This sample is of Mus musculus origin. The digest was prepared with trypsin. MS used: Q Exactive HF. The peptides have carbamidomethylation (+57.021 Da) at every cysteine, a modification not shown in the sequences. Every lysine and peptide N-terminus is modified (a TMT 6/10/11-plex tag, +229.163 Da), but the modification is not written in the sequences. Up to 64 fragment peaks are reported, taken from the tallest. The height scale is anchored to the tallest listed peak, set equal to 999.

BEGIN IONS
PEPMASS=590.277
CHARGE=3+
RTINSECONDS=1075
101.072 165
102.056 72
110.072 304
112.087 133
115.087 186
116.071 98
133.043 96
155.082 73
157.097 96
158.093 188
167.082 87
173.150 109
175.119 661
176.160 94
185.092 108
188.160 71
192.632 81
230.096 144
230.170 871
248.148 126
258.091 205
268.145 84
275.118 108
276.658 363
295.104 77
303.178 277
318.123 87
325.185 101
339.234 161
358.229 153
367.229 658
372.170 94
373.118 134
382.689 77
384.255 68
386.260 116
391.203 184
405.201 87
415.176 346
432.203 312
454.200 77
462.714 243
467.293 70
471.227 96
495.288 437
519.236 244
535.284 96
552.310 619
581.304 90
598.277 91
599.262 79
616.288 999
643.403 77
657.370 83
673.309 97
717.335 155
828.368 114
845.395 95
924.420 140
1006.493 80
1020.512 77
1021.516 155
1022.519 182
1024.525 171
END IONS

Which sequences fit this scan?
#1 HQGPCDQTPSPCR (99%)

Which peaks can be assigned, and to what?
101.07 [Q immonium] | 110.07 [H immonium] | 112.09 [R-NH3 immonium] | 133.04 [C(cam) immonium] | 155.08 [GP internal] | 157.10 [PS-CO internal] | 158.09 [y1-NH3] | 167.08 [PS-H2O internal] | 175.12 [y1] | 185.09 [PS internal] | 230.10 [PC-CO internal] | 230.17 [cleaved tag] | 248.15 [b2(2+)] | 258.09 [PC internal] | 268.15 [b3-NH3(2+)] | 276.66 [b3(2+)] | 318.12 [y2-NH3] | 325.19 [b4(2+)] | 339.23 [a1] | 367.23 [b1] | 373.12 [PCD internal] | 405.20 [b5(2+)] | 415.18 [y3-NH3] | 432.20 [y3] | 454.20 [b6-NH3(2+)] | 462.71 [b6(2+)] | 467.29 [a2] | 495.29 [b2] | 519.24 [y4] | 535.28 [b3-NH3] | 552.31 [b3] | 598.28 [y5-H2O] | 599.26 [y5-NH3] | 616.29 [y5] | 717.34 [y6] | 828.37 [y7-NH3] | 845.40 [y7] | 924.42 [b6]